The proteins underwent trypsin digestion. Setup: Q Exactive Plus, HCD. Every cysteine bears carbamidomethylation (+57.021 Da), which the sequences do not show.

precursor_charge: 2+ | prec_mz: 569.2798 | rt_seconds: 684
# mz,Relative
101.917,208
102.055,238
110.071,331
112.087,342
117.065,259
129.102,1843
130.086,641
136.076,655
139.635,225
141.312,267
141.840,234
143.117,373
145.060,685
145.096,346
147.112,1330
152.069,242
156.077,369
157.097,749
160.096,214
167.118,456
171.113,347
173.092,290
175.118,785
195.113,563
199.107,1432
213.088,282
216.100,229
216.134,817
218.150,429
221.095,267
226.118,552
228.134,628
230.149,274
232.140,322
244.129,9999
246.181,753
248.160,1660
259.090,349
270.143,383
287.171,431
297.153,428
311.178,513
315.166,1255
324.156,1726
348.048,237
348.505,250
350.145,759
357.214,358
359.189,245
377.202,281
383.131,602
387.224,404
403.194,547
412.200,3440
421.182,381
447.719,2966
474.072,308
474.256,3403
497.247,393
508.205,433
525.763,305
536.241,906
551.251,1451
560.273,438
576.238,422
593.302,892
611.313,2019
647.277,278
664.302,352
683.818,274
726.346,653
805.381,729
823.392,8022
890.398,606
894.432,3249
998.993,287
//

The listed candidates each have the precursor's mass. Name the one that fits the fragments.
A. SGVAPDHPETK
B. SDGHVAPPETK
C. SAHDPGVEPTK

The answer is SGVAPDHPETK, option A. Ion types: b and y; matched: 17 for A, 7 for B and 8 for C.

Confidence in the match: near certain, 99%
Labelled peaks:
- 102.055: immonium E
- 110.071: immonium H
- 117.065: a(2)
- 129.102: y(1)-H2O
- 130.086: y(1)-NH3
- 143.117: VA-CO internal
- 145.060: b(2)
- 147.112: y(1)
- 157.097: GV internal
- 171.113: VA internal
- 213.088: PD internal
- 216.134: a(3)
- 226.118: b(3)-H2O
- 228.134: GVA internal
- 230.149: y(2)-H2O
- 244.129: b(3)
- 248.160: y(2)
- 287.171: a(4)
- 297.153: b(4)-H2O
- 315.166: b(4)
- 350.145: PDH internal
- 359.189: y(3)-H2O
- 377.202: y(3)
- 403.194: y(7)-H2O^2+
- 412.200: y(7)^2+
- 421.182: APDH internal
- 447.719: y(8)^2+
- 474.256: y(4)
- 497.247: y(9)^2+
- 525.763: y(10)^2+
- 560.273: parent-H2O^2+
- 576.238: PDHPE internal
- 593.302: y(5)-H2O
- 611.313: y(5)
- 664.302: b(7)
- 726.346: y(6)
- 805.381: y(7)-H2O
- 823.392: y(7)
- 890.398: b(9)
- 894.432: y(8)